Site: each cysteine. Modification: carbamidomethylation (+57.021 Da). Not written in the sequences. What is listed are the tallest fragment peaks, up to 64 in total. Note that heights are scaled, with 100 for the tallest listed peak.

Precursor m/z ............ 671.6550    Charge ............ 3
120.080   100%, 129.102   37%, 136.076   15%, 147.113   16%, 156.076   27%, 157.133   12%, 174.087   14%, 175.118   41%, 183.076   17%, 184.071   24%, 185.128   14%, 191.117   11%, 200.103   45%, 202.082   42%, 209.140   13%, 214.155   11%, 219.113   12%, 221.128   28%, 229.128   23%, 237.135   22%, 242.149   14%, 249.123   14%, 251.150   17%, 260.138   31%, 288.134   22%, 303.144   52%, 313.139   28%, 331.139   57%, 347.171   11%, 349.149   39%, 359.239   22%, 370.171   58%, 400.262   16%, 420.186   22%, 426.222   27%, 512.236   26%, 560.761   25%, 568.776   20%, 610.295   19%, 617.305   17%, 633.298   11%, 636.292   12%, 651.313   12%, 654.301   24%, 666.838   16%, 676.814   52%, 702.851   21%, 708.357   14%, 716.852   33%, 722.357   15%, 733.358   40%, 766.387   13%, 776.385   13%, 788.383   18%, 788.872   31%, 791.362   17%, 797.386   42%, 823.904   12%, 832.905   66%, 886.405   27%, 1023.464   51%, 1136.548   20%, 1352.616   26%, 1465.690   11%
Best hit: [Carbamyl]-GTFAQLSELHCDKLHVD, 0.99
PTMs: carbamylation on the N-terminus; Formula: C86H133N25O29S; Monoisotopic mass: 2011.9422 Da; Error: +0.5 ppm; Intensity explained: 60%; Residues the ladder does not order: G1-T2, C11-L14, H15-D17
Peak identities:
120.080	F immonium
174.087	a2
184.071	b2-H2O
191.117	internal-FA-CO
200.103	internal-AQ
202.082	b2
209.140	internal-HV-CO
214.155	internal-QL-CO
219.113	internal-FA
221.128	internal-TF-CO
237.135	internal-HV
242.149	internal-QL
249.123	internal-TF
251.150	internal-LH
331.139	b3-H2O
347.171	internal-FAQ
349.149	b3
370.171	y3
420.186	b4
512.236	y8++
568.776	y9++
633.298	y10++
676.814	y11++
733.358	y12++
788.383	y13-H2O++
788.872	y13-NH3++
797.386	y13++
823.904	y14-H2O++
832.905	y14++
886.405	y7
1023.464	y8
1136.548	y9
1352.616	y11

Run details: The biological source of the sample is Homo sapiens. Sample conditions: clinical group: histologically normal; time: fetal; material: testis; extract: basic reversed-phase peptide fractionation; method: basic reversed-phase fractionation, LTQ Orbitrap Elite; fraction: 08. Fragmentation = HCD.